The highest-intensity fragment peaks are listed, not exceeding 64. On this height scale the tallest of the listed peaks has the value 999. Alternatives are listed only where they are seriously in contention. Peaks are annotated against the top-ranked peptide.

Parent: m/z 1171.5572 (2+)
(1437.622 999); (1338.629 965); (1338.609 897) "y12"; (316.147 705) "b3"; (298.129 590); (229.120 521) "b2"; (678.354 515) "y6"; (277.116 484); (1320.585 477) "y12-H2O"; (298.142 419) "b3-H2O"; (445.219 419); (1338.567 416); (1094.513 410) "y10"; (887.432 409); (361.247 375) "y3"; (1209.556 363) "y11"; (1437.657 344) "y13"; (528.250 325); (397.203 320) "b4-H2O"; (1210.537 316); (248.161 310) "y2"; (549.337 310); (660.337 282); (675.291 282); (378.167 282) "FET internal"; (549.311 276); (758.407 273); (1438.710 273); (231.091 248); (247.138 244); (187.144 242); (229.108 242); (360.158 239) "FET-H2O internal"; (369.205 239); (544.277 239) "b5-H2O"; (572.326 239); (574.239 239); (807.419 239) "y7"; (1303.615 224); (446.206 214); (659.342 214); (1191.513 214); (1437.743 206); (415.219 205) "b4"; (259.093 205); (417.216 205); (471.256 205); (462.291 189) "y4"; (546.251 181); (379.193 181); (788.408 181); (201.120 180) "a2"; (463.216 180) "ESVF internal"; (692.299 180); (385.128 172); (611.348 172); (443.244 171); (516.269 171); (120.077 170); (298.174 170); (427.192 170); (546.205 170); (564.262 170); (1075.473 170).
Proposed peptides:
#1 VESVFETLVEDSAEEESTLTK (99%)
Modifications: none; Molecular formula: C100H160N22O42; Precursor error: -2.6 ppm; Share of listed intensity explained: 37%; Protein: Hypoxia up-regulated protein 1 (HYOU1, Q9Y4L1); Residues: 556-576; Species: Homo sapiens; Observed mass: 2341.100 Da; Residues the ladder does not order: V1-E2, F5-L8, S12-E14, E16-S17, T20-K21

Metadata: The sample is from Homo sapiens. The digesting enzyme was trypsin. Acquired on TripleTOF 5600.